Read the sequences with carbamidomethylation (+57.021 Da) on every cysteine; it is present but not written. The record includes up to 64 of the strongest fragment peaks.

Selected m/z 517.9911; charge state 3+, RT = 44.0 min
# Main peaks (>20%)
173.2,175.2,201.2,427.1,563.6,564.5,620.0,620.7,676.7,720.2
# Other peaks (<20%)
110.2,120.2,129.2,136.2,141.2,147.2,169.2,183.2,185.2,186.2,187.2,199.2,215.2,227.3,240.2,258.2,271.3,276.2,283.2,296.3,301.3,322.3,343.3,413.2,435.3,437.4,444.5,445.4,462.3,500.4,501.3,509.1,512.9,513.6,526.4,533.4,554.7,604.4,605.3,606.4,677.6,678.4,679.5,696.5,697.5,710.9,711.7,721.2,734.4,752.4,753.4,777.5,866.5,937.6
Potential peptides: {"LSIITGDRPVLVLR": "99%"}
Intensity explained: 50%
Bonds covered: 9 of 13
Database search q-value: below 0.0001
Source protein: Uncharacterized protein YfdQ (yfdQ, P76513)
Residues the ladder does not order: G6-D7, P9-V10, L11-L13
Assigned peaks:
563.6: y10^2+
720.2: y13^2+
676.7: y12^2+
620.0: y11^2+
427.1: y7^2+
173.2: a2
175.2: y1
201.2: b2
512.9: y9^2+
696.5: y6
296.3: b3-18
500.4: y4
697.5: y6 isotope
183.2: b2-18
271.3: y2-17

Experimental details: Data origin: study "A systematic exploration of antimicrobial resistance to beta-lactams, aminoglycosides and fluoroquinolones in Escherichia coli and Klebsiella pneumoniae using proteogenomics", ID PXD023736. In terms of species, the sample is from Escherichia coli. Sample details: material: cell pellet; medium: Mueller-Hinton II broth; time: overnight culture. Proteins were cut into peptides with trypsin. Setup: Orbitrap Fusion Lumos, HCD. Expect fragment mass errors of up to 0.5 m/z.